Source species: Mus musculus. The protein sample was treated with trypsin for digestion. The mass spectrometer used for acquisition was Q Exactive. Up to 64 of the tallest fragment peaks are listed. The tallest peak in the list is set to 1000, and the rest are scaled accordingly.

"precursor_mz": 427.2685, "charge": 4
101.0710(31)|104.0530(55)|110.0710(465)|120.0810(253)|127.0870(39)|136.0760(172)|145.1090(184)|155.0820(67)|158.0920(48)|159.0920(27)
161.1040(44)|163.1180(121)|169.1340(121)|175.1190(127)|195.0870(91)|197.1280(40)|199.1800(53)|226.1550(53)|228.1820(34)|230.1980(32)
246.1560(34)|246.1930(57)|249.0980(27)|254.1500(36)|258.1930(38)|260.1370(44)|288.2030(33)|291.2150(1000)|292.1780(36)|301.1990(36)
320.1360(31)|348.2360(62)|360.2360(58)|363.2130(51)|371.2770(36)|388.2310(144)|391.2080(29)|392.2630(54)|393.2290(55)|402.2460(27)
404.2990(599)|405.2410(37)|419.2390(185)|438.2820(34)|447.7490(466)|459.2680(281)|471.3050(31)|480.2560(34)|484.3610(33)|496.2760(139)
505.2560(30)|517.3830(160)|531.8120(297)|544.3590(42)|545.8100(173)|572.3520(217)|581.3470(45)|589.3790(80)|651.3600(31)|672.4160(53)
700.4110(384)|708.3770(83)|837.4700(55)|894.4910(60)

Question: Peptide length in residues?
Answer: The peptide has 14 residues.

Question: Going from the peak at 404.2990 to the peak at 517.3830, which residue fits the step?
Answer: The step is 113.0840; leucine or isoleucine (L/I) has residue mass 113.0841 and matches it.

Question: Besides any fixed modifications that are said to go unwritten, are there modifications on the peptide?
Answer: Yes. Modification entry: an iTRAQ 4-plex tag on the N-terminus and an iTRAQ 4-plex tag on K14.

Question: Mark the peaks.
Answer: 291.2150 (y1), 404.2990 (y2), 517.3830 (y3), 388.2310 (b3), 459.2680 (b4), 572.3520 (b5), 700.4110 (b6), 837.4700 (b7), 419.2390 (b7++), 894.4910 (b8), 447.7490 (b8++), 496.2760 (b9++), 545.8100 (b10++), 360.2360 (a3), 544.3590 (a5), 672.4160 (a6), 127.0870 (internal GP-CO), 155.0820 (internal GP), 169.1340 (internal PV-CO), 195.0870 (internal HG), 197.1280 (internal PV), 254.1500 (internal GPV), 391.2080 (internal HGPV), 101.0710 (Imm-Q), 110.0710 (Imm-H), 145.1090 (whole tag)

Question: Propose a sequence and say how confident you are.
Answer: [iTRAQ4plex]-SGVALQHGPVVLLK[iTRAQ4plex] (high, 99%)

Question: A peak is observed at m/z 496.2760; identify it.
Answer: m/z 496.2760 is b9++: the first 9 residues (SGVALQHGP), charge 2+.

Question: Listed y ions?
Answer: y1, y2 and y3.